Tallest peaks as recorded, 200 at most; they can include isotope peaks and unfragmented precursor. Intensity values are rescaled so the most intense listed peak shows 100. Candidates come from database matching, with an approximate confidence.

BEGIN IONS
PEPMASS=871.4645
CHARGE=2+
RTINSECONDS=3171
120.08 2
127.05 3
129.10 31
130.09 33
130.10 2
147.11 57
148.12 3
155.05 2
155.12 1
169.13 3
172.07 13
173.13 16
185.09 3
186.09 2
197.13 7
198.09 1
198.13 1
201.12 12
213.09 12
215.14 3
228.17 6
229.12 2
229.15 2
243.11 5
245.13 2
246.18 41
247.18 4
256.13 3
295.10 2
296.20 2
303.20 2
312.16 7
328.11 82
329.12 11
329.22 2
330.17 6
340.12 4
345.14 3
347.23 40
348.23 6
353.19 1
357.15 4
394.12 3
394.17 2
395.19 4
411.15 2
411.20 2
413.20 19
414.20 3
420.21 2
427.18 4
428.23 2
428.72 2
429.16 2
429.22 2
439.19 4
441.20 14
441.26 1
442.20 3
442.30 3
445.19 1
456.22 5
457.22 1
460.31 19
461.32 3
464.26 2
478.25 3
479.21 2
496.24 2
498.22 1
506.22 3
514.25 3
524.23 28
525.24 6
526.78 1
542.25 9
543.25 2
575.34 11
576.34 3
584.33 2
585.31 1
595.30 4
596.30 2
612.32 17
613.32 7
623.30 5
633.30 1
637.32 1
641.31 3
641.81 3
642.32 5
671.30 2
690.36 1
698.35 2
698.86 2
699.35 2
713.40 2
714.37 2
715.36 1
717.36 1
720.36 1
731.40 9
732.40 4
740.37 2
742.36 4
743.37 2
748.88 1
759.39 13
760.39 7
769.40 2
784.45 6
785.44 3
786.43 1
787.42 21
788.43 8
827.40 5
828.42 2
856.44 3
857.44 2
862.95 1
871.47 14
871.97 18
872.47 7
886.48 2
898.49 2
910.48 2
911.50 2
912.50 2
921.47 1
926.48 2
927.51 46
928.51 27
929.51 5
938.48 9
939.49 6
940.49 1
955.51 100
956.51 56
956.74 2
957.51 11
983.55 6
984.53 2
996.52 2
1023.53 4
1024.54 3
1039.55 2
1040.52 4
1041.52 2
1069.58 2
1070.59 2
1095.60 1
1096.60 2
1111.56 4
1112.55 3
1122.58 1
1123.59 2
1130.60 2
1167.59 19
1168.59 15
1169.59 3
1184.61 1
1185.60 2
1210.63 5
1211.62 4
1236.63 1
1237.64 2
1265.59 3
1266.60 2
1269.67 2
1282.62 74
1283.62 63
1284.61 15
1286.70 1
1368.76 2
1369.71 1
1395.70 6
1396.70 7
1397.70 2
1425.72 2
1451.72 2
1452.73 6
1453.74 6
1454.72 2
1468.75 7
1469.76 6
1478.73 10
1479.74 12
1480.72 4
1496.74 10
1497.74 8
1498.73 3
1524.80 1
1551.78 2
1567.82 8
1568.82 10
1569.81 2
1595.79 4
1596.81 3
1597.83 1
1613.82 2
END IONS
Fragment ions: 120.08 immonium F; 129.10 y1-H2O; 130.09 y1-NH3; 130.10 y1-H2O 13C; 147.11 y1; 148.12 y1 13C; 155.05 b2-NH3; 169.13 int PV-CO; 172.07 b2; 173.13 int TV-CO; 185.09 int PD-CO; 186.09 int NA; 197.13 int PV; 198.13 int PV 13C; 201.12 int TV; 213.09 int PD; 215.14 int IT; 228.17 y2-H2O; 229.12 int DI; 229.15 y2-NH3; 243.11 b3; 245.13 int FP; 246.18 y2; 247.18 y2 13C; 328.11 int PDD; 329.12 int PDD 13C; 329.22 y3-H2O; 330.17 int DIT; 340.12 b4-NH3; 347.23 y3; 348.23 y3 13C; 357.15 b4; 420.21 b8-NH3(2+); 427.18 int VPDD; 428.72 b8(2+); 439.19 b5-NH3; 441.20 int PDDI; 441.26 int ANVR; 442.20 int PDDI 13C; 442.30 y4-H2O; 456.22 b5; 457.22 b5 13C; 460.31 y4; 461.32 y4 13C; 524.23 int PVPDD; 525.24 int PVPDD 13C; 526.78 b10(2+); 542.25 int PDDIT; 543.25 int PDDIT 13C; 575.34 y5; 576.34 y5 13C; 612.32 b6; 613.32 b6 13C; 633.30 b12-NH3(2+); 637.32 int PVPDDI; 641.31 int PDDITV; 690.36 y6; 698.35 b13(2+); 698.86 b13(2+) 13C; 731.40 a7; 732.40 a7 13C; 742.36 b7-NH3; 743.37 b7-NH3 13C; 748.88 b14(2+); 759.39 b7; 760.39 b7 13C; 787.42 y7; 788.43 y7 13C; 856.44 b8; 857.44 b8 13C; 862.95 precursor-NH3(2+); 871.47 precursor(2+); 871.97 precursor(2+) 13C; 872.47 precursor(2+) 13C2; 886.48 y8; 927.51 a9; 928.51 a9 13C; 929.51 a9 13C2; 938.48 b9-NH3; 939.49 b9-NH3 13C; 940.49 b9-NH3 13C2; 955.51 b9; 956.51 b9 13C; 957.51 b9 13C2; 983.55 y9; 1130.60 y10; 1167.59 b11; 1168.59 b11 13C; 1169.59 b11 13C2; 1265.59 b12-NH3; 1266.60 b12-NH3 13C; 1269.67 y11-NH3; 1282.62 b12; 1283.62 b12 13C; 1284.61 b12 13C2; 1286.70 y11; 1368.76 y12-NH3; 1395.70 b13; 1396.70 b13 13C; 1397.70 b13 13C2; 1468.75 a14; 1469.76 a14 13C; 1478.73 b14-H2O; 1479.74 b14-H2O 13C; 1496.74 b14; 1497.74 b14 13C
Proposed peptide: GNANVRFPVPDDITVK - almost certain, 99%
Modified residues: none
Molecular formula: C77H124N22O24
Calculated monoisotopic mass: 1740.9159 Da
Precursor error: -0.8 ppm
Matched intensity: 83%
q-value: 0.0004
Precursor neutral mass: 1740.914 Da

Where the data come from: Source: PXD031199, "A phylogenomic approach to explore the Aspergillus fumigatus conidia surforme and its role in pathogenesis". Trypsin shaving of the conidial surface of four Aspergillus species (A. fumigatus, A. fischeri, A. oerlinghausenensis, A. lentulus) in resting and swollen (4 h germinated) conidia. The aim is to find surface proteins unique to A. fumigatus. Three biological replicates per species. Experimental condition: material: conidial surface peptides (trypsin shaving); medium: potato dextrose agar. The proteins had been digested by trypsin. Source instrument: Q Exactive HF.